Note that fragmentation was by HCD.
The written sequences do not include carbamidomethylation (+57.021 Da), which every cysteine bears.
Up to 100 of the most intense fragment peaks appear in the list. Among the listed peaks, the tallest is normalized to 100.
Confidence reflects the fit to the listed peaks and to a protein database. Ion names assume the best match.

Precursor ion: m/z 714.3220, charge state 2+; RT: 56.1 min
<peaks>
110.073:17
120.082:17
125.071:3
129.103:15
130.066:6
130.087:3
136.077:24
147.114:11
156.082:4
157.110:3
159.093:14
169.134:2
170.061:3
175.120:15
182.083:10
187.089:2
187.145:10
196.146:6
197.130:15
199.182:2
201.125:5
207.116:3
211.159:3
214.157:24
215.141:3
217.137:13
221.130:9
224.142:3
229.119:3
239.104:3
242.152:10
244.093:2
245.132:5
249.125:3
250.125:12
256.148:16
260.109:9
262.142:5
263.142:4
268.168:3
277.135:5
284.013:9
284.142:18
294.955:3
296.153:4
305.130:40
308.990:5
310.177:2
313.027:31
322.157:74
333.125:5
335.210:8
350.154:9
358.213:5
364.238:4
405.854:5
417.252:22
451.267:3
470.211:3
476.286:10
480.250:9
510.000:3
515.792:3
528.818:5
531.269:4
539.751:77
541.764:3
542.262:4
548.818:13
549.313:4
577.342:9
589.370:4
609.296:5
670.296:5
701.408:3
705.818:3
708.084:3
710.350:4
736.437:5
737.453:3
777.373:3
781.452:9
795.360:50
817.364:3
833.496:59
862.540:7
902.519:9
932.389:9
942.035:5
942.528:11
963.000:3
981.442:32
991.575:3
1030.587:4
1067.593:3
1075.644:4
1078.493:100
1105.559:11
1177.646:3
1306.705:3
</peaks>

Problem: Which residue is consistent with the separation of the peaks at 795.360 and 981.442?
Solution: Difference 186.082, in line with tryptophan (W) (residue mass 186.079).

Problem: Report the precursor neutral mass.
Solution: A neutral mass of 1426.629 Da follows from (m/z − 1.00728) × 2.

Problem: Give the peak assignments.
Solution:
mz,ion
147.11,y1 +K
262.14,y2 +D
480.25,y4 +AF
609.30,y5 +E
795.36,y7 +GQ[Deamidated]
981.44,y8 +W
1078.49,y9 +P
539.75,y9^2
350.15,b2 +WY
129.10,y1-H2O
130.09,y1-NH3
322.16,a2
470.21,internal PWGQ[Deamidated]
120.08,F immonium
136.08,Y immonium
159.09,W immonium

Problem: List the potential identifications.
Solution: WYPWGQ[Deamidated]EAFDK
Certainty: confident, 99%

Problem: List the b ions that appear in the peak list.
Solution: b2.

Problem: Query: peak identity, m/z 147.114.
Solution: At m/z 147.114: y1, corresponding to the last residue (K), charge 1+.

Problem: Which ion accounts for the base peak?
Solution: Peak m/z 1078.493 -> y9: the last 9 residues (PWGQEAFDK), charge 1+.

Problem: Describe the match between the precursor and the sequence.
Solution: +7.1 ppm, based on a calculated m/z of 714.3170.